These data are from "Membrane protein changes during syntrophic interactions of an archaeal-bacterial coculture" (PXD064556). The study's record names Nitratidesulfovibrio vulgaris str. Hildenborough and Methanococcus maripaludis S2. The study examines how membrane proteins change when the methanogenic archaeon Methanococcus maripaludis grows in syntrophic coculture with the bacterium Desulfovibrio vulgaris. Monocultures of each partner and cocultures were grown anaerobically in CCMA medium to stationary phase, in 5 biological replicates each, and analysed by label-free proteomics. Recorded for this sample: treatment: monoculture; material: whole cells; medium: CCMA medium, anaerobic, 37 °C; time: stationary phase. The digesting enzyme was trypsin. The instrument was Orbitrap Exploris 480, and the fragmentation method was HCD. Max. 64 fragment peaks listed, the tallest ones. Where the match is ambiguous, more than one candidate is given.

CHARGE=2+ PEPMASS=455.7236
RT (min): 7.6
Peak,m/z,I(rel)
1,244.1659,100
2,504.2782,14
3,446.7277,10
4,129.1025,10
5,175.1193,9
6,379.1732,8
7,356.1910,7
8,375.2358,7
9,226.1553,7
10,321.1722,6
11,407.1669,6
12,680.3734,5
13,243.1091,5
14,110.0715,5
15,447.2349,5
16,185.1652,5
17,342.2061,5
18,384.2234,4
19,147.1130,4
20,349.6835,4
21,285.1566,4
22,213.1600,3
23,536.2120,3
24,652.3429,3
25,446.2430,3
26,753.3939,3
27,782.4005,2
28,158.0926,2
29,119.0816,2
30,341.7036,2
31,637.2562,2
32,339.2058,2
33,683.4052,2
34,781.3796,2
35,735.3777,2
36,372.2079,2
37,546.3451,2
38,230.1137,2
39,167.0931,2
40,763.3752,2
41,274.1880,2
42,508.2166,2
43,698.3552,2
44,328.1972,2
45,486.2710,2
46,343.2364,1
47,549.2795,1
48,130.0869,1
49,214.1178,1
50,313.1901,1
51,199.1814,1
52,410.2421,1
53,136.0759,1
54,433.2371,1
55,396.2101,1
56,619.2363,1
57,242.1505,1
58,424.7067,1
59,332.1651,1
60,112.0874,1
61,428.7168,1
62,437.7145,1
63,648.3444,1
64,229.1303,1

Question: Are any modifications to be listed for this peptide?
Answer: Yes: cyclisation to pyroglutamate on the N-terminus.

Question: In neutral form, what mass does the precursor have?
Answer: 909.433 Da, i.e. (m/z − 1.00728) × 2.

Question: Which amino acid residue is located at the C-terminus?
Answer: Residue: arginine (R).

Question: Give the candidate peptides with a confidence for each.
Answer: (pyro)-QTGHETVR (very strong, 99%)

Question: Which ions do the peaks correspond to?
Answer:
y_1 175.1193
y_2 274.1880
y_3 375.2358
y_4 504.2782
y_5++ 321.1722
y_6 698.3552
y_6++ 349.6835
b_4 407.1669
b_5 536.2120
b_6 637.2562
y_1-NH3 158.0926
y_4-H2O 486.2710
a_4 379.1732
a_5 508.2166
immonium H 110.0715
immonium R-NH3 112.0874

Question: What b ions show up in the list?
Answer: b4, b5 and b6.

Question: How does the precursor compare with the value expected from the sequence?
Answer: +2.4 ppm, based on a calculated m/z of 455.7225.

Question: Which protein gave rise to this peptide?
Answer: Adenylosuccinate lyase (purB, Q6LYM0, Methanococcus maripaludis), residues 382 to 389.

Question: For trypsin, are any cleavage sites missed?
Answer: Missed sites: 0.